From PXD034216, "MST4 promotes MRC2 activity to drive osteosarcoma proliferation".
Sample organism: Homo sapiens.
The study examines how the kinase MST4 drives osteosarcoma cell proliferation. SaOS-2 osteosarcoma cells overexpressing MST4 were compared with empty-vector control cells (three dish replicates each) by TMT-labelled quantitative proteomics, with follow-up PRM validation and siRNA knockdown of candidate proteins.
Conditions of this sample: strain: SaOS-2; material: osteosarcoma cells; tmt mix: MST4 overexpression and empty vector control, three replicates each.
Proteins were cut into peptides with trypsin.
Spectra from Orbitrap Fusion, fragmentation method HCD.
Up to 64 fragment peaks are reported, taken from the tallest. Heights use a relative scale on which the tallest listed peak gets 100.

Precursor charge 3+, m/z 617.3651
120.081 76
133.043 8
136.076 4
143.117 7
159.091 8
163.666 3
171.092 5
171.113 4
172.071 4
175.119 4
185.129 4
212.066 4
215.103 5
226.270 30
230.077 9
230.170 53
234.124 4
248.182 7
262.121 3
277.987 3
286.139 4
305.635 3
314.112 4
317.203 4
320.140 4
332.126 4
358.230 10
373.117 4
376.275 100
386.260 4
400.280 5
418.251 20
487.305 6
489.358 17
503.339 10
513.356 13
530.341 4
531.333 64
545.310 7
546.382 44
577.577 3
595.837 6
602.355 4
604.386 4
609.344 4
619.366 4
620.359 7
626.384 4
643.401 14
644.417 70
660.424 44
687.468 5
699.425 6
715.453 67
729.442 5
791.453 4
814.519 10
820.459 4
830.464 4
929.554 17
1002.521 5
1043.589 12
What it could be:
1) [TMT6plex]-STILAVDNFNGIK[TMT6plex] [99%]
Modifications: a TMT 6/10/11-plex tag on the N-terminus and a TMT 6/10/11-plex tag on K13
Molecular formula: C78[13C]8H142N18[15N]2O24
Theoretical neutral mass: 1849.0715 Da
Mass error: +1.1 ppm
Matched intensity: 76%
Bond coverage: 12 of 12
Source protein: RNA-binding motif protein, X-linked 2 (RBMX2, Q9Y388)
Protein's organism: Homo sapiens
Residues whose order the peaks leave open: none
Peaks accounted for:
m/z 120.081: Imm-F
m/z 143.117: int(AV-CO)
m/z 171.113: int(AV)
m/z 172.071: int(NG)
m/z 185.129: int(LA)
m/z 215.103: int(VD)
m/z 230.077: int(DN)
m/z 230.170: intact tag
m/z 234.124: int(NF-CO)
m/z 262.121: int(NF)
m/z 286.139: int(AVD)
m/z 317.203: b1+
m/z 376.275: y1+
m/z 418.251: b2+
m/z 489.358: y2+
m/z 503.339: a3+
m/z 531.333: b3+
m/z 546.382: y3+
m/z 643.401: y4-NH3+
m/z 644.417: b4+
m/z 660.424: y4+
m/z 715.453: b5+
m/z 814.519: b6+
m/z 929.554: b7+
m/z 1043.589: b8+